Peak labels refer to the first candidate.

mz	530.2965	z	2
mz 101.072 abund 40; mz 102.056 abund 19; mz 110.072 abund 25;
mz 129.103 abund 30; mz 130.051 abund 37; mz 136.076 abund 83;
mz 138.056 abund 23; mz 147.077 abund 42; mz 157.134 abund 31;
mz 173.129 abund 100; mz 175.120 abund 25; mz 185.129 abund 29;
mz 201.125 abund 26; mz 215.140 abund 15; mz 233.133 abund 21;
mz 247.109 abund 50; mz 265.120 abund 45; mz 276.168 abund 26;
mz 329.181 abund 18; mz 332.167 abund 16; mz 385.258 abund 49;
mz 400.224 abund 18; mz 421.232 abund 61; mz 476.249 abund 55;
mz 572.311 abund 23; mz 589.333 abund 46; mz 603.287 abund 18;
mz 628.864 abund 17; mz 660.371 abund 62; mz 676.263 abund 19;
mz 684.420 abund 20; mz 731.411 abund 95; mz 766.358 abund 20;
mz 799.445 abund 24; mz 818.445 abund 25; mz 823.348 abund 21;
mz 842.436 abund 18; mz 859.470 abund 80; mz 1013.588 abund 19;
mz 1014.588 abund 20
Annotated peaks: 101.072 imm Q | 102.056 imm E | 157.134 int. AL-CO | 173.129 a2+ | 175.120 y1+ | 185.129 int. AL | 201.125 b2+ | 276.168 y2+ | 329.181 b3+ | 400.224 b4+ | 421.232 y8-H2O++ | 476.249 y4+ | 572.311 y5-NH3+ | 589.333 y5+ | 660.371 y6+ | 731.411 y7+ | 842.436 y8-NH3+ | 859.470 y8+
Proposed peptides:
* SIQAALAETR [very high]
Mods: none; Monoisotopic mass: 1058.5720 Da; Share of listed intensity explained: 55%; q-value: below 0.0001; From protein: Arginine utilization regulatory protein RocR (DEACI_0843, A0A8S0WWD0); Species: Acididesulfobacillus acetoxydans; Observed mass: 1058.578 Da; Order not shown by the fragments: S1-I2, A7-E8

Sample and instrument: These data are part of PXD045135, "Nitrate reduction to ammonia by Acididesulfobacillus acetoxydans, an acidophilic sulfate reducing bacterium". Origin (species): Acididesulfobacillus acetoxydans. Enzyme used for proteolysis: trypsin. Instrument: Orbitrap Exploris 480; fragmentation: HCD.